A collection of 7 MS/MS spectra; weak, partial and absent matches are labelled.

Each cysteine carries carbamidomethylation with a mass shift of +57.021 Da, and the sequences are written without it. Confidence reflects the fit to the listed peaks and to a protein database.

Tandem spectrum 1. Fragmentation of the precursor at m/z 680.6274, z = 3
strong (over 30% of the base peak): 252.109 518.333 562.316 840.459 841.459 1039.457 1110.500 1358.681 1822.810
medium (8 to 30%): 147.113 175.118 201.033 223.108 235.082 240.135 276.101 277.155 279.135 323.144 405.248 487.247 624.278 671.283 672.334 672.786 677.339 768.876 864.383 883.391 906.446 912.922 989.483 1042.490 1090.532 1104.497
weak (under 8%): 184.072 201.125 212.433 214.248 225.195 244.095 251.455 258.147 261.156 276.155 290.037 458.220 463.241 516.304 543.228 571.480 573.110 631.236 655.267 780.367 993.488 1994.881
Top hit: GCGNDASCKADNIDVCKR
Posterior probability: 0.90
Next best: none
Fragment ions:
  175.118 y1
  463.241 y3
  562.316 y4
  677.339 y5
  768.876 y13++
  883.391 y15++
  1090.532 y9
  1822.810 y16

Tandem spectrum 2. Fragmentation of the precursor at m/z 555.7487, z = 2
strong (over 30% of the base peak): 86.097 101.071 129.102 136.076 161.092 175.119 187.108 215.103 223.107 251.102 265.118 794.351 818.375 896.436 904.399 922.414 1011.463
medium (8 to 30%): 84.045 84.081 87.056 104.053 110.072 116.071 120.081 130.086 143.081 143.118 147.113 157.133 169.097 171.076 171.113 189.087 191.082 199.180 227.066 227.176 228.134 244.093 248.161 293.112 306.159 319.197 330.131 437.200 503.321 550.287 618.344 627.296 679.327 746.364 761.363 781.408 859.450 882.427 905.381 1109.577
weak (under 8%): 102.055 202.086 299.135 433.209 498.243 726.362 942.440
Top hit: YEGGWVEDR
Posterior probability: 0.60
Next best: none
Fragment ions:
  84.045 imm(E-H2O)
  102.055 imm(E)
  136.076 imm(Y)
  175.119 y1
  265.118 a2
  293.112 b2
  761.363 y6
  818.375 y7

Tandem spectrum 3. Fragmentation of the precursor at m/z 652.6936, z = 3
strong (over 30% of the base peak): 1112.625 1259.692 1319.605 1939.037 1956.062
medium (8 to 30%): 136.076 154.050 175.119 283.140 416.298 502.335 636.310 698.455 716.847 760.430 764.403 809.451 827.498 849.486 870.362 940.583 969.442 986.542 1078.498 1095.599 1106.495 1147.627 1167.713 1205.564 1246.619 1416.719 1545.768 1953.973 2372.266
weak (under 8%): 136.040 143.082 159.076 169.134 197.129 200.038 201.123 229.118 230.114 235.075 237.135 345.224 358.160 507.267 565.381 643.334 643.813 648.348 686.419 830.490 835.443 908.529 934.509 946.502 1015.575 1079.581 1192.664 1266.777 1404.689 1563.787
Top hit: RLPVVEDVNGIKEAFNR
Posterior probability: 0.90
Next best: none
Fragment ions:
  175.119 y1
  507.267 y4
  565.381 b5
  636.310 y5
  764.403 y6
  809.451 b7
  934.509 y8
  1079.581 b10
  1147.627 y10
  1192.664 b11
  1956.062 parent

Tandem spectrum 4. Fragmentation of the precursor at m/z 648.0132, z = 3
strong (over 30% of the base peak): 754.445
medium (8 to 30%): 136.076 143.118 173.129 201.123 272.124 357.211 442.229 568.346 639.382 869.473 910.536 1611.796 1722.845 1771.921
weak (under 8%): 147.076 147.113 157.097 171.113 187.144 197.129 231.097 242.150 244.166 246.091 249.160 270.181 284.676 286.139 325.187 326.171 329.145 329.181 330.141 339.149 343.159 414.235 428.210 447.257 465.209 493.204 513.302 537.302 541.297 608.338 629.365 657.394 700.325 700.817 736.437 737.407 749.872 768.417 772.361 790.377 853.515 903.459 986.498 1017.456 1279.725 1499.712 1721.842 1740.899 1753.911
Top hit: VAPEEHPSLLTEAPLNPK
Posterior probability: 0.90
Next best: none
Fragment ions:
  143.118 a2
  147.113 y1
  171.113 b2
  244.166 y2
  284.676 y5++
  325.187 internal-PLN
  493.204 internal-PEEH
  568.346 y5
  639.382 y6
  869.473 y8
  1279.725 y12
  1753.911 y16-H2O
  1771.921 y16

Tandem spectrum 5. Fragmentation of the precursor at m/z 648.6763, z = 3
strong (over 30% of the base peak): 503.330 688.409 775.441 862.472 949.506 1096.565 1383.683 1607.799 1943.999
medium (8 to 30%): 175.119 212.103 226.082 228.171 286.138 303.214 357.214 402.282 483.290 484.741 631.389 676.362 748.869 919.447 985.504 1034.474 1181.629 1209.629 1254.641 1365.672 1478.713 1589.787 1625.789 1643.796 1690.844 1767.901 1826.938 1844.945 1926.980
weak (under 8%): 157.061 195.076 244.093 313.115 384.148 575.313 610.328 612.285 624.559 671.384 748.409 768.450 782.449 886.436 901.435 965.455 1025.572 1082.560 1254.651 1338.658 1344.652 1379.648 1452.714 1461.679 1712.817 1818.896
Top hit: VREVLANKDNETGETIR
Posterior probability: 0.90
Next best: none
Fragment ions:
  175.119 y1
  575.313 y5
  676.362 y6
  782.449 b7
  901.435 y8-H2O
  919.447 y8
  1025.572 b9
  1034.474 y9
  1826.938 y16-H2O
  1844.945 y16

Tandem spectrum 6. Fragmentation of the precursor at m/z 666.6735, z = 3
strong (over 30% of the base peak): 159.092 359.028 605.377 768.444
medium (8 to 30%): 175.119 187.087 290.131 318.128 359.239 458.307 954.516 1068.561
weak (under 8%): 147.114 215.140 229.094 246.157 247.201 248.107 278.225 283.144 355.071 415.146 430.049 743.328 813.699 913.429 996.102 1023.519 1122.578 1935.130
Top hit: MWITNGGVANWYFVLAR
Posterior probability: 0.99
Next best: none
Fragment ions:
  159.092 imm(W)
  175.119 y1
  215.140 internal-IT
  229.094 internal-NGG
  246.157 y2
  290.131 a2
  318.128 b2
  359.239 y3
  458.307 y4
  605.377 y5
  743.328 b7-NH3
  768.444 y6
  913.429 b9-NH3
  954.516 y7
  1068.561 y8
  1122.578 y9-NH3

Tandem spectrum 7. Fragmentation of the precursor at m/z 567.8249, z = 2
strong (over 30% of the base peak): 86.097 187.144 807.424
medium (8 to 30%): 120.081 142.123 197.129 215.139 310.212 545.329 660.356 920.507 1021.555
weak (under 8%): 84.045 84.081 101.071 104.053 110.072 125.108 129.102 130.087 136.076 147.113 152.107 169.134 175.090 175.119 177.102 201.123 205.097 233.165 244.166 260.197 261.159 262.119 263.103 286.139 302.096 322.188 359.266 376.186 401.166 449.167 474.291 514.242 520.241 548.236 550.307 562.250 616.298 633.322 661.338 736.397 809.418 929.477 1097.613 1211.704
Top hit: ITLFDADVLK
Posterior probability: 0.99
Next best: none
Fragment ions:
  84.081 imm(K-NH3)
  86.097 imm(L/I)
  120.081 imm(F)
  129.102 y1-H2O
  130.087 y1-NH3
  147.113 y1
  187.144 a2
  197.129 b2-H2O
  215.139 b2
  233.165 internal-LF-CO
  260.197 y2
  261.159 internal-LF
  263.103 internal-FD
  286.139 internal-ADV
  302.096 internal-DAD
  310.212 b3-H2O
  359.266 y3
  376.186 internal-LFD
  401.166 internal-DADV
  449.167 internal-FDAD
  474.291 y4
  545.329 y5
  660.356 y6
  807.424 y7
  920.507 y8
  1021.555 y9

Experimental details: The origin of the sample is Nematostella vectensis. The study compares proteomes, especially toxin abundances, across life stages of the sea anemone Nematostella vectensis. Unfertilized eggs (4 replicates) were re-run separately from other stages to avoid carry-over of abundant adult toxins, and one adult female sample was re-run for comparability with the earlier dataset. Digestion enzyme: trypsin. Data were collected on Q Exactive. Fragment m/z values are singly charged equivalents where a charge could be assigned, and as recorded otherwise.